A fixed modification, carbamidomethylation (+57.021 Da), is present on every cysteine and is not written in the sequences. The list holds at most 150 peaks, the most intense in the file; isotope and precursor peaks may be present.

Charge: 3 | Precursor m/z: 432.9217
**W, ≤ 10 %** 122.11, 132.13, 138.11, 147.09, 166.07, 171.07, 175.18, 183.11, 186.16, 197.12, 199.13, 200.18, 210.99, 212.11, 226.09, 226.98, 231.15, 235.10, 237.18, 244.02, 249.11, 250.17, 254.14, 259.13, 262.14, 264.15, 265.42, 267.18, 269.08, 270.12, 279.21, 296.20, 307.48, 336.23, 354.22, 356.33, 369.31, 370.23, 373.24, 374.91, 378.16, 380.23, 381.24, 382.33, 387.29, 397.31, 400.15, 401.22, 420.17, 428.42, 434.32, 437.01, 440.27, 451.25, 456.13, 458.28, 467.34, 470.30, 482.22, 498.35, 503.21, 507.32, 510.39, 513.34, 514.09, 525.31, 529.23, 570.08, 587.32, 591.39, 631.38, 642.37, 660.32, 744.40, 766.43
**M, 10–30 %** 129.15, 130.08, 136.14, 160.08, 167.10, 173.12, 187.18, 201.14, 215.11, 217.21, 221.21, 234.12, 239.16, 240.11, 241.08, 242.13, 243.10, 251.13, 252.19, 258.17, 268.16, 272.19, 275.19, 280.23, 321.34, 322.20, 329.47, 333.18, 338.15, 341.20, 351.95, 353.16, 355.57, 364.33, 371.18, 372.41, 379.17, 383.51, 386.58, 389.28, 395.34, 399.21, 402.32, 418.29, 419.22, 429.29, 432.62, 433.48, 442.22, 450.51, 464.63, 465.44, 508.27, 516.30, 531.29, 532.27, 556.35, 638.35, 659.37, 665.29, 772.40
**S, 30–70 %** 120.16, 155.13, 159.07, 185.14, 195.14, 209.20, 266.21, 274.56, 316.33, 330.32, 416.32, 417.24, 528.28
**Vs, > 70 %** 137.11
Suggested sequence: R(+10)LHNQLQELK(+8)
Probability correct: 0.99
PTMs: a heavy SILAC label on R1 and a heavy SILAC label on K10
Molecular formula: C43[13C]12H95N13[15N]6O16
Calculated monoisotopic mass: 1295.7429 Da
Share of listed intensity explained: 27%
Measured neutral mass: 1295.743 Da
Residues whose order the peaks leave open: R1-L2
Peak labels: 137.11 y1-H2O, 155.13 y1, 209.20 b3(2+), 250.17 y2-H2O, 252.19 a2, 262.14 b2-H2O, 266.21 b4(2+), 268.16 y2, 280.23 b2, 330.32 b5(2+), 389.28 a3, 397.31 y3, 399.21 b3-H2O, 417.24 b3, 418.29 b3 13C, 525.31 y4, 531.29 b4, 532.27 b4 13C, 638.35 y5, 659.37 b5, 660.32 b5 13C, 766.43 y6, 772.40 b6

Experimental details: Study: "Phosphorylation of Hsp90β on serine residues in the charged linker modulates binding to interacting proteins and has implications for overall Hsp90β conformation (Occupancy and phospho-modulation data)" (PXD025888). The sample was sourced from Homo sapiens. What were the spectra measured on? Orbitrap Fusion. Fragment masses are of low resolution, good to about 0.5 m/z.